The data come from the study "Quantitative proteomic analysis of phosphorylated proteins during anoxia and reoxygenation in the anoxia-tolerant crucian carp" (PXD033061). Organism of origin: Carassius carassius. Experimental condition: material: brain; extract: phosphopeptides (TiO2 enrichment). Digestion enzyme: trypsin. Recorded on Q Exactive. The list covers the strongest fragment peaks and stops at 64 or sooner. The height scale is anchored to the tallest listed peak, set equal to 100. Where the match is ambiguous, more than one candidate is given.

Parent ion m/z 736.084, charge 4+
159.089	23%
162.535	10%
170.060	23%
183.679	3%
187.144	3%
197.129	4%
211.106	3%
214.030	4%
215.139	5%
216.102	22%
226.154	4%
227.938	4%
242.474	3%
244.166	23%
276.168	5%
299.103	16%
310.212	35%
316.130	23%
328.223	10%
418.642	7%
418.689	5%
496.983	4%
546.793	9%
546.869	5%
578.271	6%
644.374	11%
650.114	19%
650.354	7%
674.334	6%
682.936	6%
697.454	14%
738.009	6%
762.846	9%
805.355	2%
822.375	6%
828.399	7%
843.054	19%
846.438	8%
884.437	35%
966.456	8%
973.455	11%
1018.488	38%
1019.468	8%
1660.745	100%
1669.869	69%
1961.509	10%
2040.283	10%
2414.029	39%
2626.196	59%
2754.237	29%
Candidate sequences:
#1 WEVISDEHGIDPTGSYHGDSDLQLDR	strong
Monoisotopic mass: 2940.3162 Da
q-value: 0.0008
Neutral mass: 2940.307 Da
Residues whose order the peaks leave open: W1-E2, S5-D6, E7-H8, G9-D11, P12-Y16, G18-D19, S20-D21, L22-R26
Peaks accounted for:
mz,ion
644.374,y5+
846.438,y7+ +SD
1018.488,y9+ +GD
578.271,y10++ +H
1660.745,y15+
973.455,y18++ +GID
738.009,y20+++ +EH
2414.029,y22+ +SD
805.355,y22+++
843.054,y23+++ +I
2626.196,y24+ +V
316.130,b2+ +WE
822.375,y15-NH3++
159.089,imm(W)